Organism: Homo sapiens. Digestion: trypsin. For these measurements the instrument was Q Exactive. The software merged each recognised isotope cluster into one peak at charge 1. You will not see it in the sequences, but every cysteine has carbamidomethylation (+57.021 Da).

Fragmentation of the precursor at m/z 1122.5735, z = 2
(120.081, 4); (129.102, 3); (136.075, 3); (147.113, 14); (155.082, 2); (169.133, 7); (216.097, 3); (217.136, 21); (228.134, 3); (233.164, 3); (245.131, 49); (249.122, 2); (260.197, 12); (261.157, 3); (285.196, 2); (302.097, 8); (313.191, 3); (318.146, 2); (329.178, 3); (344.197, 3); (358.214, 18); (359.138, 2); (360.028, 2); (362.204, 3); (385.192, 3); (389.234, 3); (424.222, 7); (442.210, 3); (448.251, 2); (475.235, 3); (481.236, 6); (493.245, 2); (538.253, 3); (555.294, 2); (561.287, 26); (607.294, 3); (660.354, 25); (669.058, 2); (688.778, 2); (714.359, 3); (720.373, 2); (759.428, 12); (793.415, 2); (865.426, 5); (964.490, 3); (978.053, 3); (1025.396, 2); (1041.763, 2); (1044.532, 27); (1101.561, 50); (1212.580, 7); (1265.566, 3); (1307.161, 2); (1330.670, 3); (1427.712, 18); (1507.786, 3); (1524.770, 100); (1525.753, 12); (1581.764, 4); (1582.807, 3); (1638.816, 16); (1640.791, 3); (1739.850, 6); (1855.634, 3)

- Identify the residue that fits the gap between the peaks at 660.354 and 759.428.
  A residue mass of 99.068, that of valine (V), matches the observed gap of 99.074.

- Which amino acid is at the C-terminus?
  Lysine [K].

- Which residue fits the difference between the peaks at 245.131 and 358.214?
  Between the peaks lies a gap of 113.083, matching leucine or isoleucine (L/I), for which the residue mass is 113.084.

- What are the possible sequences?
  IMLFTGGPPTQGPGMVVGDELK
How sure: very high

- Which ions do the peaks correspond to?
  {"F immonium": 120.081, "y1-H2O": 129.102, "y1": 147.113, "int GP": 155.082, "int TGG": 216.097, "a2": 217.136, "int LF-CO": 233.164, "b2": 245.131, "int FT": 249.122, "y2": 260.197, "int LF": 261.157, "int GDE": 302.097, "int LFT-H2O": 344.197, "b3": 358.214, "int LFT": 362.204, "int PGMV": 385.192, "y3": 389.234, "int PPTQG": 481.236, "int MLFT": 493.245, "y5": 561.287, "y6": 660.354, "y14++": 714.359, "b7": 720.373, "y7": 759.428, "y10": 1044.532, "y11": 1101.561, "y12-NH3": 1212.580, "y13": 1330.670, "y14": 1427.712, "y15": 1524.770, "y16": 1581.764, "y17": 1638.816, "y18": 1739.850}

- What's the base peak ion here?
  m/z 1524.770 is labelled y15, which refers to the last 15 residues (PPTQGPGMVVGDELK), charge 1+.

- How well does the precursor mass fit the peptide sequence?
  The calculated m/z comes out at 1122.5738, for an error of -0.3 ppm.